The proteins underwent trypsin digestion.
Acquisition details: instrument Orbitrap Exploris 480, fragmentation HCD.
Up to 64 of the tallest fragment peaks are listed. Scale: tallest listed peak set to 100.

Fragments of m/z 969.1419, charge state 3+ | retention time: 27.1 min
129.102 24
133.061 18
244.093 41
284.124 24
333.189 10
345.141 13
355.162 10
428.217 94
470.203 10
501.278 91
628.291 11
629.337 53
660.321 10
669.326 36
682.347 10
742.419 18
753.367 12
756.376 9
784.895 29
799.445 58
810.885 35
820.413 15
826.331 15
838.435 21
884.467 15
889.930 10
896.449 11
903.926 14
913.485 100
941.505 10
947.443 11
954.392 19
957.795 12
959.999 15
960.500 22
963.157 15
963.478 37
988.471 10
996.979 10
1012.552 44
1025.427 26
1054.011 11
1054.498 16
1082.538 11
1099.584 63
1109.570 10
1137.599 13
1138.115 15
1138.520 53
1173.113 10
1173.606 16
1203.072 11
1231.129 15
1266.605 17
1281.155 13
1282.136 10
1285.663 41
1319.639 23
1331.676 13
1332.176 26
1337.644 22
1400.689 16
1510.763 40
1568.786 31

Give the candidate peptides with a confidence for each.
DQTTDAGHQALKAPADWSVNGIQPAGTR (confidence 0.99)

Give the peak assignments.
244.093 = b2, 284.124 = internal PAD, 333.189 = y3, 345.141 = b3, 355.162 = internal APAD, 470.203 = internal PADW, 501.278 = y5, 629.337 = y6, 660.321 = b13-H2O^2, 669.326 = b13^2, 742.419 = y7, 753.367 = b15^2, 784.895 = y15^2, 799.445 = y8, 810.885 = b16^2, 820.413 = y16^2, 826.331 = b8, 884.467 = y17^2, 896.449 = y9-NH3, 903.926 = b17^2, 913.485 = y9, 947.443 = b18^2, 954.392 = b9, 963.478 = parent-NH3^3, 988.471 = b19-NH3^2, 996.979 = b19^2, 1012.552 = y10, 1025.427 = b10, 1054.011 = b20^2, 1099.584 = y11, 1137.599 = y22^2, 1138.520 = b11, 1173.113 = y23^2, 1173.606 = y23^2 13C, 1203.072 = b23^2, 1266.605 = b12, 1281.155 = y25^2, 1285.663 = y12, 1319.639 = b13-H2O, 1331.676 = y26^2, 1332.176 = y26^2 13C, 1337.644 = b13, 1400.689 = y13, 1568.786 = y15

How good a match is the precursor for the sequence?
m/z calculated: 969.1444. Resulting error: -2.6 ppm.

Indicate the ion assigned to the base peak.
m/z 913.485 is due to y9, that is, the last 9 residues (NGIQPAGTR), charge 1+.

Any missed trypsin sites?
1 found, after K12.